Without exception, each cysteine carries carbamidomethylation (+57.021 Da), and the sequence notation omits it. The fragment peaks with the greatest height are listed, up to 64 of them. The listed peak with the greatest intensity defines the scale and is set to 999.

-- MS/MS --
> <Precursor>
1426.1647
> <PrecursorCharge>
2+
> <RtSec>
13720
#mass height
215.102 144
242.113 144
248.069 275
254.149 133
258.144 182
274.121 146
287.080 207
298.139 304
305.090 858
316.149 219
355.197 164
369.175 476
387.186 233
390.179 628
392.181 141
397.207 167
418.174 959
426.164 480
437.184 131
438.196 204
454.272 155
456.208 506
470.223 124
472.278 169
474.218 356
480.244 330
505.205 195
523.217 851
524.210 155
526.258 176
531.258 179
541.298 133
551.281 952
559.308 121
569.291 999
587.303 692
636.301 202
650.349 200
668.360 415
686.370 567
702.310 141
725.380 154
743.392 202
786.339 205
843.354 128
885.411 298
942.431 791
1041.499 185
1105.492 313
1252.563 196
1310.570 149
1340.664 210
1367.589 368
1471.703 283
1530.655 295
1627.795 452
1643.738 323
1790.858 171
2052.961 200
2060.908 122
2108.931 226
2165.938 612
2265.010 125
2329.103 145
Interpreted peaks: y5 at 523.217; y6 +I at 636.301; y19 at 2108.931; y20 +G at 2165.938; y21 +V at 2265.010; b2 +DV at 215.102; b3 +T at 316.149; b4 +A at 387.186; b5 +S at 474.218; b6 +L at 587.303; b7 +V at 686.370; b8 +G at 743.392; b14 at 1340.664; b15 +M at 1471.703; b17 +GV at 1627.795; b18 +Y at 1790.858; b20 +FD at 2052.961; b22 +YI at 2329.103; y3-H2O at 258.144; y5-H2O at 505.205; b3-H2O at 298.139; b4-H2O at 369.175; b5-H2O at 456.208; b6-H2O at 569.291; b7-H2O at 668.360; b8-H2O at 725.380; a6 at 559.308; int(CS) at 248.069; int(VGP) at 254.149; int(IC) at 274.121; int(CSG-H2O) at 287.080; int(CSG) at 305.090; int(DYI) at 392.181; int(ICSG) at 418.174; int(YFD) at 426.164; int(YIC) at 437.184
Ranked matches:
1. DVTASLVGPDAGKEMGVYFDYICSGLS: 0.99
Theoretical neutral mass: 2850.3092 Da
Precursor mass error: +2.0 ppm
Share of listed intensity explained: 63%
Backbone bonds with an ion: 14 of 26
Measured neutral mass: 2850.315 Da
Stretches of unproven order: D1-V2, P9-E14, G16-V17, F19-D20, C23-S27

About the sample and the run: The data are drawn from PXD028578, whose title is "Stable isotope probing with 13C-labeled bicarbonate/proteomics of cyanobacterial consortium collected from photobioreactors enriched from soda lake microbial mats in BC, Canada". The sample analysed here came from Phormidium sp. OSCR. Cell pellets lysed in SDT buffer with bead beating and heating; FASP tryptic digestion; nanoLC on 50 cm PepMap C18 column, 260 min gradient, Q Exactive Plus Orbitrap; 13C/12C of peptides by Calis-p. Conditions of this sample: material: cell pellet; treatment: 13C-bicarbonate (2% 13C); setting: stirred photobioreactor, 16:8 h light:dark. Enzyme: trypsin. Fragmentation used: HCD.